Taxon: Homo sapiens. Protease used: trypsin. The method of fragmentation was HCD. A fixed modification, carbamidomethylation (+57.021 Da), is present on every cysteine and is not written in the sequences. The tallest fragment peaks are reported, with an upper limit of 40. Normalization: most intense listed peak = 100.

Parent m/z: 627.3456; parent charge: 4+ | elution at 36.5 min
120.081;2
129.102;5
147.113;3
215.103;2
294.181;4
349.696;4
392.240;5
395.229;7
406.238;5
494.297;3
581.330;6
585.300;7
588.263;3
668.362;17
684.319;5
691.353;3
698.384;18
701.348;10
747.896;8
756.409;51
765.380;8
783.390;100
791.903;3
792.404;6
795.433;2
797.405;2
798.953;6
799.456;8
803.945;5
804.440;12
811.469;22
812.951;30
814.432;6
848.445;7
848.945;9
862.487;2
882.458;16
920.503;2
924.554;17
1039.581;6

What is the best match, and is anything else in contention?
GERLELLIDKTENLVDSSVTFK, 99%

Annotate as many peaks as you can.
147.113 = y(1), 294.181 = y(2), 395.229 = y(3), 494.297 = y(4), 581.330 = y(5), 668.362 = y(6), 783.390 = y(7), 882.458 = y(8), 791.903 = y(14)++, 848.445 = y(15)++, 585.300 = b(5), 698.384 = b(6), 349.696 = b(6)++, 811.469 = b(7), 406.238 = b(7)++, 924.554 = b(8), 1039.581 = b(9), 756.409 = b(13)++, 812.951 = b(14)++, 862.487 = b(15)++, 129.102 = y(1)-H2O, 765.380 = y(7)-H2O, 747.896 = b(13)-NH3++, 803.945 = b(14)-H2O++, 804.440 = b(14)-NH3++, 215.103 = VD internal, 120.081 = immonium F, 792.404 = y(14)++ iso1, 848.945 = y(15)++ iso1